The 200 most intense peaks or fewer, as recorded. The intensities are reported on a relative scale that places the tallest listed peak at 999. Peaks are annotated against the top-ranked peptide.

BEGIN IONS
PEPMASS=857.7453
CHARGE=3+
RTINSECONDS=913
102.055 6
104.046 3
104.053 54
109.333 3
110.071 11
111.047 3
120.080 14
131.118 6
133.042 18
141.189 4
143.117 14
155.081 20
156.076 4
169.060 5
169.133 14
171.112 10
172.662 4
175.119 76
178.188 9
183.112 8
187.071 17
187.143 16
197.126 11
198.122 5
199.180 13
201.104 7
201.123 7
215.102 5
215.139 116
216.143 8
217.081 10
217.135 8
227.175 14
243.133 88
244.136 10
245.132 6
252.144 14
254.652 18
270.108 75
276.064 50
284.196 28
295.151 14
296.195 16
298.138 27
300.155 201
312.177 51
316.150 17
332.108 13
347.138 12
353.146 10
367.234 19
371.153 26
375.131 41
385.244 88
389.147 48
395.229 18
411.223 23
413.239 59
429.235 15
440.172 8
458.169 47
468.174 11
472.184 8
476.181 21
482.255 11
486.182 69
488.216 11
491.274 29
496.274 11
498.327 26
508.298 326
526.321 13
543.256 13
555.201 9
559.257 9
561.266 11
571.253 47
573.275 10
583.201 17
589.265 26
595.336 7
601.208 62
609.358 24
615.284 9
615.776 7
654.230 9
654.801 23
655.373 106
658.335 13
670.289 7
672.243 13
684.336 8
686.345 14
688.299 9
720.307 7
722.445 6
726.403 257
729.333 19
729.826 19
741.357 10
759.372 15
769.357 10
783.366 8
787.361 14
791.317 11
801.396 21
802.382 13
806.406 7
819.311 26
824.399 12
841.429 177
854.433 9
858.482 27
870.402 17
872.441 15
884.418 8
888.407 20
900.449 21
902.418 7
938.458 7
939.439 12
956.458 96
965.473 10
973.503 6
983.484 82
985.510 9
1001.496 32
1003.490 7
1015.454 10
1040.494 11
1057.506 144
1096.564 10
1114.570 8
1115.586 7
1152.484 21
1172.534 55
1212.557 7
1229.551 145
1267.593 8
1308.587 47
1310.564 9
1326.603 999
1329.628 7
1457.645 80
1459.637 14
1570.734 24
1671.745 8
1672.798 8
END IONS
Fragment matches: Imm-E 102.055; Imm-M 104.053; Imm-H 110.071; Imm-F 120.080; Imm-C(cam) 133.042; int(GL-CO) 143.117; int(PG) 155.081; int(EG-H2O) 169.060; int(PV-CO) 169.133; int(GL) 171.112; y1 175.119; int(VT-H2O) 183.112; int(EG) 187.071; int(PV) 197.126; int(LL-CO) 199.180; int(VT) 201.123; int(DV) 215.102; a2 215.139; a2 isotope 216.143; int(DT) 217.081; int(LM-CO) 217.135; int(LL) 227.175; b2 243.133; b2 isotope 244.136; int(LM) 245.132; y4^2+ 254.652; int(PGD) 270.108; int(C[Carbamidomethyl]D) 276.064; int(GLL) 284.196; y2-NH3 295.151; int(DVT-H2O) 298.138; b3 300.155; y2 312.177; int(DVT) 316.150; int(DTD) 332.108; int(PGDT) 371.153; int(C[Carbamidomethyl]DV) 375.131; a4 385.244; int(LC[Carbamidomethyl]D) 389.147; b4-H2O 395.229; b4 413.239; int(DVTL) 429.235; int(C[Carbamidomethyl]DVT) 476.181; int(PGDTD) 486.182; int(LC[Carbamidomethyl]DV) 488.216; y4-NH3 491.274; a5 498.327; y4 508.298; b5 526.321; int(PGDTDD) 601.208; y11^2+ 615.284; y12-H2O^2+ 654.801; y6 726.403; y13^2+ 729.333; b7-H2O 783.366; y7-NH3 824.399; y7 841.429; b8 900.449; y8-NH3 939.439; y8 956.458; a9 973.503; b9-H2O 983.484; b9 1001.496; y9 1057.506; b10-H2O 1096.564; b10 1114.570; y10 1172.534; y11 1229.551; y12-H2O 1308.587; y12 1326.603; y13 1457.645; y14 1570.734
Interpretation: LEGLLC[Carbamidomethyl]DVTLMPGDTDDAFPVHR
P(correct): 0.99
PTMs: carbamidomethylation on C6 | Precursor error: -0.2 ppm | Explained intensity: 80% | Measured neutral mass: 2570.214 Da

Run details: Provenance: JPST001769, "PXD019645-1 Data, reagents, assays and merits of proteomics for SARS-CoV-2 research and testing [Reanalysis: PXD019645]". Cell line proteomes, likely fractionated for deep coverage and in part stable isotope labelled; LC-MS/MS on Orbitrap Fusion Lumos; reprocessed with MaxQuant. Protease: trypsin. Mass spectrometer: Orbitrap Fusion Lumos.